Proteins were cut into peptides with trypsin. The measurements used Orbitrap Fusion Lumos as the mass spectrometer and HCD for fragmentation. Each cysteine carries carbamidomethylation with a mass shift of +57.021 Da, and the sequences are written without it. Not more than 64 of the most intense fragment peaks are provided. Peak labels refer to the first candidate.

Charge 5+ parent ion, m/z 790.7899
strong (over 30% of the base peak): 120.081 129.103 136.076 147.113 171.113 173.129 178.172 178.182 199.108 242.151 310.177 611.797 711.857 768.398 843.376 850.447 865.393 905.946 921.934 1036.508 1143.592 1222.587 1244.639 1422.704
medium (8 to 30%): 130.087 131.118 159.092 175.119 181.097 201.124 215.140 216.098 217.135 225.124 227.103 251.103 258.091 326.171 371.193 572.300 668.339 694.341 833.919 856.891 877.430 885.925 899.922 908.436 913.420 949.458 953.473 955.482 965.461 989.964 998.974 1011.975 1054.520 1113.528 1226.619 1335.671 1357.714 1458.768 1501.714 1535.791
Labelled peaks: y1 +K (147.11), y2 +Y (310.18), y6 (694.34), y7 +R (850.45), y8 +D (965.46), y9 +A (1036.51), y10 +W (1222.59), y10^2 (611.80), y11 +I (1335.67), y11^2 (668.34), y12 +S (1422.70), y12^2 (711.86), y13 +L (1535.79), y13^2 (768.40), y14^2 +M (833.92), y15^2 +S (877.43), y16^2 +G (905.95), y17^2 +V (955.48), y19^2 +PT (1054.52), b2 +TP (199.11), y1-H2O (129.10), y1-NH3 (130.09), b2-H2O (181.10), b15-NH3^2 (856.89), a2 (171.11), internal TV-CO (173.13), internal TV (201.12), internal QL (242.15), internal E(na)V (251.10), internal DLP (326.17), immonium F (120.08), immonium Y (136.08), immonium W (159.09)
Possible identities:
  TPFNQLASTKYP(ox)EVDLPTVGSMLSIWADRPSAEYK and a sodium ion in place of a proton (+21.982 Da), position not fixed by the fragments - 0.35
Precursor neutral mass: 3948.913 Da